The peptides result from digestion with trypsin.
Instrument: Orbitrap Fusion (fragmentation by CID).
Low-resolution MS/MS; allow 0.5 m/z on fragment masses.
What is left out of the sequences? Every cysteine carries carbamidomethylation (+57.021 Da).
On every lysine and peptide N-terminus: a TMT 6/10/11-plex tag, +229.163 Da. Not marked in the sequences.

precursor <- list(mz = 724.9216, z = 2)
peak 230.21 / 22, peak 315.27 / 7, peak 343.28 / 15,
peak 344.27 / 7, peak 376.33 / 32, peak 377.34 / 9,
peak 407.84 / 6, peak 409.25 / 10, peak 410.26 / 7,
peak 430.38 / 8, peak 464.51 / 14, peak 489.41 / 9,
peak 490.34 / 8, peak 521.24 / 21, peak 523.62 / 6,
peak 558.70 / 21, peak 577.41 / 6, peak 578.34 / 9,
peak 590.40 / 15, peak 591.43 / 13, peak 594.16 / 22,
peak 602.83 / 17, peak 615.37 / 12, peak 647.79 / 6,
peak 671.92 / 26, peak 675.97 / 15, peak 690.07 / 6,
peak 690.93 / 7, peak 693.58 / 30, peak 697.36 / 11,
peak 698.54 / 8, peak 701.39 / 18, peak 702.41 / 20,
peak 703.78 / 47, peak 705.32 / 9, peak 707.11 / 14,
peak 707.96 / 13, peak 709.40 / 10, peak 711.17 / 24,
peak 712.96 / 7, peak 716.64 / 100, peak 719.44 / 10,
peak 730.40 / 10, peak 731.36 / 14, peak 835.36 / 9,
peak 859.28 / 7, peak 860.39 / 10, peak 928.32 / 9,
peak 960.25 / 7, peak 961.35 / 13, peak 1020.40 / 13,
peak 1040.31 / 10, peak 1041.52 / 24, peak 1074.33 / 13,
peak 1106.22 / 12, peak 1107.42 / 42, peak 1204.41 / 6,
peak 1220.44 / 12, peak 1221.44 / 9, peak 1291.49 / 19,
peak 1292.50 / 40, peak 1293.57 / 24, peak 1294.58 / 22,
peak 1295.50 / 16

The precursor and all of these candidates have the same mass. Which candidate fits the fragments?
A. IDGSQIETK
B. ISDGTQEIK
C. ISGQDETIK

C = ISGQDETIK.

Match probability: 99%
Matched peaks:
376.33,y1
702.41,y4-NH3 or a5
701.39,y4-H2O
590.40,y3
343.28,b1
615.37,b4
730.40,b5
719.44,y4
377.34,y1 isotope
489.41,y2
430.38,b2
859.28,b6
315.27,a1